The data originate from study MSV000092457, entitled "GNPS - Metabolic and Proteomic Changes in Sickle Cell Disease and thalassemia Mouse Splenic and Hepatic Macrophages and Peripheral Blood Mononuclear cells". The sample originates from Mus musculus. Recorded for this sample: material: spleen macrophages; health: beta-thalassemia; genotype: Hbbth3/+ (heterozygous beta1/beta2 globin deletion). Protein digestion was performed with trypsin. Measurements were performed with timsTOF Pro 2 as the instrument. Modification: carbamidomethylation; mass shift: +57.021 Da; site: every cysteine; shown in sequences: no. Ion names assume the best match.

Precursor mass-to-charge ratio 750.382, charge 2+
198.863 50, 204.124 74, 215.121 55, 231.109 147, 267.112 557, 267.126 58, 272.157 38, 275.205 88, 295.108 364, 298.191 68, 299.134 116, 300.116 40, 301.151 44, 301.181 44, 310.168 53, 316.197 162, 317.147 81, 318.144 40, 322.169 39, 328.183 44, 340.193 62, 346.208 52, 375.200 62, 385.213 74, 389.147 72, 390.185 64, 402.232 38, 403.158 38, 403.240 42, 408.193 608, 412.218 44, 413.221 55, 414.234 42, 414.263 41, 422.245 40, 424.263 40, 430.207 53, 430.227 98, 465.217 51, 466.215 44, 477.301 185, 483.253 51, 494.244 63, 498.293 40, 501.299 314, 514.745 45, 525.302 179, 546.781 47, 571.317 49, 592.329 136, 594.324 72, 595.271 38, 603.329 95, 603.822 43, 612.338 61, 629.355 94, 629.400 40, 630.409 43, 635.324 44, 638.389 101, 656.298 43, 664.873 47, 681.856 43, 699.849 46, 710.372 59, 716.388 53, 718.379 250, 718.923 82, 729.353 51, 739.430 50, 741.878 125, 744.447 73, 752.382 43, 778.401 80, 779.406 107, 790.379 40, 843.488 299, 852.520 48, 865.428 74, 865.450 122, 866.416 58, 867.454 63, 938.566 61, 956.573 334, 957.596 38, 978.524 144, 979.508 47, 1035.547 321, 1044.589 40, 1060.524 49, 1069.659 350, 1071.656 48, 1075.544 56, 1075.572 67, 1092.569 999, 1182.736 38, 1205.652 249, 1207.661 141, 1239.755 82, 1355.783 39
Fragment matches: y2 275.21; y4 477.30; y5 592.33; y6 778.40; y7 865.45; y8 978.52; y9 1035.55; y10 1092.57; y10++ 546.78; y11 1205.65; y11++ 603.33; b2 295.11; b3 408.19; b4 465.22; b6 635.32; y10-NH3 1075.54; y11-H2O++ 594.32; b3-H2O 390.19; a2 267.11; precursor-CH4SO++ 718.38; precursor-NH3++ 741.88; internal-FIGG 375.20; internal-SWD 389.15; internal-WDT 403.16
Putative peptide: M[Oxidation]FIGGLSWDTTKK
Probability correct: 0.99
Explained intensity: 46% | Bonds covered: 9 of 12 | Protein's organism: Mus musculus | Measured neutral mass: 1498.749 Da | Residues whose order the peaks leave open: M1-F2
Another precursor seems to contribute: TGTGLLLTLQPEKK, charge 2, m/z 749.95; its peaks: b4 317.15; b5 430.23; y4 501.30; y7 843.49; y8 956.57; y9 1069.66; y10 1182.74